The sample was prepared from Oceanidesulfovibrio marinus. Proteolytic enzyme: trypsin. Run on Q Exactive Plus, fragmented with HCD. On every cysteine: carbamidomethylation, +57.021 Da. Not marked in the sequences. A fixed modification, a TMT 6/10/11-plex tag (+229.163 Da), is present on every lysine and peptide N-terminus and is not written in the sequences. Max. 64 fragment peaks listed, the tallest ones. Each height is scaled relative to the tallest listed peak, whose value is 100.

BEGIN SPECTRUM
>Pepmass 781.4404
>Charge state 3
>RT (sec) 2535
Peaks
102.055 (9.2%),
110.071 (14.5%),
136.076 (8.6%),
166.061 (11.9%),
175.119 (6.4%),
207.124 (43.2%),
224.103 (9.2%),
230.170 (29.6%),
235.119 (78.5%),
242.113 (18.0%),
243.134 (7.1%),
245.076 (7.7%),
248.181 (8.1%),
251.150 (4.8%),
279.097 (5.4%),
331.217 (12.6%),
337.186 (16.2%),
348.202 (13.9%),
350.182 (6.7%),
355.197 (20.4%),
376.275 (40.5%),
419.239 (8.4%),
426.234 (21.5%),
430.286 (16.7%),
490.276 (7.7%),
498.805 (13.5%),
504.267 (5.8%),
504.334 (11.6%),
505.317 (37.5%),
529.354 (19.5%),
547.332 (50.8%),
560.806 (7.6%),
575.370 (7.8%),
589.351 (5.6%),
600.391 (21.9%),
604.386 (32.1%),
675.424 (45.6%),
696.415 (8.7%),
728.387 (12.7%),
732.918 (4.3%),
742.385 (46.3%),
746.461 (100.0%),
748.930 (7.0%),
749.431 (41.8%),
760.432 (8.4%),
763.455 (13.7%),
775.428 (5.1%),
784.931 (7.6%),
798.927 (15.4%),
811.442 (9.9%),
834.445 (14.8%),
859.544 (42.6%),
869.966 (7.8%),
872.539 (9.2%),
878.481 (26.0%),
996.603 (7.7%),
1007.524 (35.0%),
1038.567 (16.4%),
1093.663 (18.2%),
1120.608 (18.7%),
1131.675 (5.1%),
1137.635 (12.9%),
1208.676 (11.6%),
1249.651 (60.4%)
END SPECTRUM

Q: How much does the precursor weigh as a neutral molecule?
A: The value is 2341.299 Da, the product of (m/z − 1.00728) and 3.

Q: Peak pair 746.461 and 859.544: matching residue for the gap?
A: The interval measures 113.083 and matches leucine or isoleucine (L/I), residue mass 113.084.

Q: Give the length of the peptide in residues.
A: Its length is 17 residues.

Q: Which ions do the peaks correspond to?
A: 102.06 is imm. E, 110.07 is imm. H, 136.08 is imm. Y, 207.12 is PH-CO internal, 230.17 is cleaved tag, 235.12 is PH internal, 243.13 is EL internal, 245.08 is DE internal, 251.15 is HI internal, 279.10 is YD internal, 331.22 is b1, 348.20 is PHI internal, 376.28 is y1, 419.24 is PHIA internal, 430.29 is b2, 490.28 is PHIAA internal, 498.81 is y7 2+, 505.32 is y2, 529.35 is b3, 547.33 is y8 2+, 600.39 is b4, 604.39 is y3, 675.42 is y4, 732.92 is y11 2+, 742.39 is b11 2+, 746.46 is y5, 763.46 is b5, 775.43 is precursor-H2O 3+, 798.93 is b12 2+, 834.45 is b13 2+, 859.54 is y6, 869.97 is b14 2+, 878.48 is b6, 996.60 is y7, 1007.52 is b7, 1093.66 is y8, 1120.61 is b8, 1249.65 is b9

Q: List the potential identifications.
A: TVVAYDELEPHIAAVEK
Match confidence: 0.99

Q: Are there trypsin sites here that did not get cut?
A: Zero.

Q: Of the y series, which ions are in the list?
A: y1, y2, y3, y4, y5, y6, y7, y8 and y11.

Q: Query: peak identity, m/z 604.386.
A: The ion y3 accounts for m/z 604.386: the last 3 residues (VEK), charge 1+.

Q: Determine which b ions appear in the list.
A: b1, b2, b3, b4, b5, b6, b7, b8, b9, b11, b12, b13 and b14.